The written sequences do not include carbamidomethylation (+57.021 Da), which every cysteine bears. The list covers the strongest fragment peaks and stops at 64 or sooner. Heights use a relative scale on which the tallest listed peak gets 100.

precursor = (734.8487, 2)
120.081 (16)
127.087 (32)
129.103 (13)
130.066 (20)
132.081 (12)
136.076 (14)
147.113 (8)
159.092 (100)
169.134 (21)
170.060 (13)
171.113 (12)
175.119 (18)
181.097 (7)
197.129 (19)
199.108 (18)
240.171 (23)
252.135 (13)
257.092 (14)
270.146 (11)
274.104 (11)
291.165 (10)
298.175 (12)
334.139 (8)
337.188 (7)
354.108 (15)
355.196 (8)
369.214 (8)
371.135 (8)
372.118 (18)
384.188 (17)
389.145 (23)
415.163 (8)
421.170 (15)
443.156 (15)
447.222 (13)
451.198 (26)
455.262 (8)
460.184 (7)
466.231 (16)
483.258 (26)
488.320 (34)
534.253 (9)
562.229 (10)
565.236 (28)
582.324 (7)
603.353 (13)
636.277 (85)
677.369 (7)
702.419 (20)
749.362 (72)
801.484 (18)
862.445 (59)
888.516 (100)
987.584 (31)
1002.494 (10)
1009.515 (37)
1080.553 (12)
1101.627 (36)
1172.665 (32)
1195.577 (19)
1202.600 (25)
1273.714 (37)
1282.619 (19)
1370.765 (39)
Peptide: WSDAFLIANCGSK 0.99
Formula: C65H97N17O20S
Error: +0.8 ppm
Bonds covered: 11 of 12
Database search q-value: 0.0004
Taxon: Sordaria macrospora
Neutral mass: 1467.683 Da
Stretches of unproven order: G11-S12
Matched peaks:
120.081 immonium F
129.103 y1-H2O
147.113 y1
159.092 immonium W
274.104 SDA internal
291.165 y3
334.139 DAF internal
371.135 b3-H2O
389.145 b3
421.170 SDAF internal
447.222 DAFL internal
451.198 y4
460.184 b4
565.236 y5
636.277 y6
749.362 y7
862.445 y8
1009.515 y9
1080.553 y10
1195.577 y11
1282.619 y12

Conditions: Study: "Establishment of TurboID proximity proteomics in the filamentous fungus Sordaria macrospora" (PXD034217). Organism(s): Sordaria macrospora. Experimental condition: material: mycelium; medium: Sordaria Westergaard's medium with 50 nM biotin and 40 mg/L arginine; time: 4 days growth; treatment: biotin boost 10 µM, 30 min; extract: biotin affinity purification (Strep-Tactin). Digestion protease: trypsin. Which instrument? Q Exactive HF. Fragment peaks have been charge-reduced to 1+ wherever their charge could be determined.